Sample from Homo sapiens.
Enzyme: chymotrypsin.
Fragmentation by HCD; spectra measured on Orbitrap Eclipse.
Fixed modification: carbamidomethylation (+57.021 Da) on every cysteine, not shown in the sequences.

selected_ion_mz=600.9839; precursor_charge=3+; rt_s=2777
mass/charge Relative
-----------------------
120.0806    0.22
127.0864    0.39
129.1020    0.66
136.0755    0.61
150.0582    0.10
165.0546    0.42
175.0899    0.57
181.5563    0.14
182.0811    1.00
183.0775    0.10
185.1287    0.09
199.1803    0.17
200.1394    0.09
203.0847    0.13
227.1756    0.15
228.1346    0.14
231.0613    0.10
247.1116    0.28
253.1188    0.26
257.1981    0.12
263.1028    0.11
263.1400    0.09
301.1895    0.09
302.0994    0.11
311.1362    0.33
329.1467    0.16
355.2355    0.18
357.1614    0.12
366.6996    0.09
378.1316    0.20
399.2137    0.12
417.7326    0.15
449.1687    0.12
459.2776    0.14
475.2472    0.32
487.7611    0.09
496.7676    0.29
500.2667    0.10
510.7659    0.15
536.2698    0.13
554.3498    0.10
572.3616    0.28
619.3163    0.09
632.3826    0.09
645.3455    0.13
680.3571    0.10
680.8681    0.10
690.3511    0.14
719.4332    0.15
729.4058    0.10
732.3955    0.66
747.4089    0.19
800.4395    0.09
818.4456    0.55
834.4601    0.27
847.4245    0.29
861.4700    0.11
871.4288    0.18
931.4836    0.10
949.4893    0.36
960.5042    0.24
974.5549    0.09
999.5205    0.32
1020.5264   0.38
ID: EAQIATGGIIDPVHSHR
ID confidence: 90%
Modifications: none; Calculated mass: 1799.9278 Da; Backbone bonds with an ion: 7 of 16; Measured neutral mass: 1799.930 Da
Annotation: b2-H2O at 183.0775, b3-H2O at 311.1362, b3 at 329.1467, y6^2 at 366.6996, y3 at 399.2137, y4 at 536.2698, y13^2 at 680.3571, y6 at 732.3955, y7 at 847.4245, y8 at 960.5042